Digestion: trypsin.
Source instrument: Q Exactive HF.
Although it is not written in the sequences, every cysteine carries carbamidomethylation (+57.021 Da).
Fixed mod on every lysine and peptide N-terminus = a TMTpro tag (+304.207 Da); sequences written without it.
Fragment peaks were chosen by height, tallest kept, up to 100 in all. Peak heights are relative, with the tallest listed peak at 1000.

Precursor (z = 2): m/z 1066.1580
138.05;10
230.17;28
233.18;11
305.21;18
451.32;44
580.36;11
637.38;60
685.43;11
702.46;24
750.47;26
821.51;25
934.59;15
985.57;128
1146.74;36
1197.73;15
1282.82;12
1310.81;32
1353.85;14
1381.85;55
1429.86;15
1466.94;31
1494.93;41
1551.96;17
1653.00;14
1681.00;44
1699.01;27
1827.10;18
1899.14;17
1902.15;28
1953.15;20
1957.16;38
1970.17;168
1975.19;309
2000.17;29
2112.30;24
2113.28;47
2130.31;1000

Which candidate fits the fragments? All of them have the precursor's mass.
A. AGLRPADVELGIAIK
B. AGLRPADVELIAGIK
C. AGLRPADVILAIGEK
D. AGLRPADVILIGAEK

C, that is, AGLRPADVILAIGEK. The b and y ions that match come to 6 for A, 6 for B, 16 for C and 12 for D.

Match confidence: 0.99
Marked peaks: 985.57: b7+, 637.38: y3+, 1381.85: b11+, 1681.00: b14+, 451.32: y1+, 1494.93: b12+, 1146.74: y8+, 1310.81: b10+, 1466.94: a12+, 750.47: y4+, 821.51: y5+, 702.46: b4+, 305.21: whole tag, 1551.96: b13+, 1197.73: b9+, 934.59: y6+, 1429.86: y11+, 1653.00: a14+, 1353.85: a11+, 1282.82: a10+, 580.36: y2+, 685.43: b4-NH3+